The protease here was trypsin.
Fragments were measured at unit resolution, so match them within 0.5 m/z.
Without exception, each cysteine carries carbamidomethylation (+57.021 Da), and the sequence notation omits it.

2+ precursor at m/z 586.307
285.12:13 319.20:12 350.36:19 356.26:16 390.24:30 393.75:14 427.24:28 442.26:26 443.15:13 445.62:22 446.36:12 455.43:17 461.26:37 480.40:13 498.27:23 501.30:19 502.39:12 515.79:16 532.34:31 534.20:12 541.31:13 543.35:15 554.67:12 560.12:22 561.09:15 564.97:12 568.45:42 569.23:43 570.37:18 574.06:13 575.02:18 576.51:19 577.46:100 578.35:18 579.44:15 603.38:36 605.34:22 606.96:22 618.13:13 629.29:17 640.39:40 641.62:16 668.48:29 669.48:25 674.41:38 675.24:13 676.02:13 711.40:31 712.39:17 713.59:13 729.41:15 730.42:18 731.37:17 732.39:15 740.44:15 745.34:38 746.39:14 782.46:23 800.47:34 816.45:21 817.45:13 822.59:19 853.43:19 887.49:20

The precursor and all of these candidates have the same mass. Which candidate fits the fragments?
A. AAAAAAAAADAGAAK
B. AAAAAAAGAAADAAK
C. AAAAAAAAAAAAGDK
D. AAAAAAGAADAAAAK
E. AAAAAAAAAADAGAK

AAAAAAAAAAAAGDK, option C.

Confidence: 99%
Explained peaks:
319.20,y3
390.24,y4
461.26,y5
532.34,y6
603.38,y7
674.41,y8
745.34,y9
816.45,y10
887.49,y11
285.12,b4
356.26,b5
427.24,b6
498.27,b7
569.23,b8
640.39,b9
711.40,b10
782.46,b11
853.43,b12
577.46,prec-H2O++
570.37,b8 isotope
675.24,y8 isotope
712.39,b10 isotope
746.39,y9 isotope
817.45,y10 isotope